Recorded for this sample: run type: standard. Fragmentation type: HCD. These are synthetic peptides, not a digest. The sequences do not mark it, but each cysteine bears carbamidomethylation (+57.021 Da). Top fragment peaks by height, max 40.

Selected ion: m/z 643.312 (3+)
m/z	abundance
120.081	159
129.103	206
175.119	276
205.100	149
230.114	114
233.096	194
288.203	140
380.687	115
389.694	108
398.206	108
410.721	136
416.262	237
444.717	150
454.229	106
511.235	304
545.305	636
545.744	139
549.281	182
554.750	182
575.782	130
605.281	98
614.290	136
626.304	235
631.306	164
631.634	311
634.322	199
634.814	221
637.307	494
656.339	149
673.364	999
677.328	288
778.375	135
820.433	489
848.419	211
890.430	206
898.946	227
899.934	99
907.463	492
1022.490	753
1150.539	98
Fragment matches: y1 +R (175.119), y2 +I (288.203), y3 +Q (416.262), y4 +E (545.305), y5 +Q (673.364), y6 +F (820.433), y6++ (410.721), y7 +S (907.463), y8 +D (1022.490), y9 +Q (1150.539), y9++ (575.782), y10++ +T (626.304), y14++ (848.419), y15++ +T (898.946), b2 +MT (233.096), b6 (677.328), b7 +T (778.375), b7++ (389.694), b9++ +QD (511.235), b10++ +S (554.750), y5-NH3 (656.339), y7-NH3 (890.430), b7-H2O++ (380.687), b8-H2O++ (444.717), b10-H2O++ (545.744), a2 (205.100), p-H2O+++ (637.307), int. TQ (230.114), Imm-F (120.081)
Possible sequences:
* MTKSTQTQDSFQEQIR (99%)
Mods: none
Share of listed intensity explained: 81%
Bonds covered: 12 of 15
Neutral mass: 1926.914 Da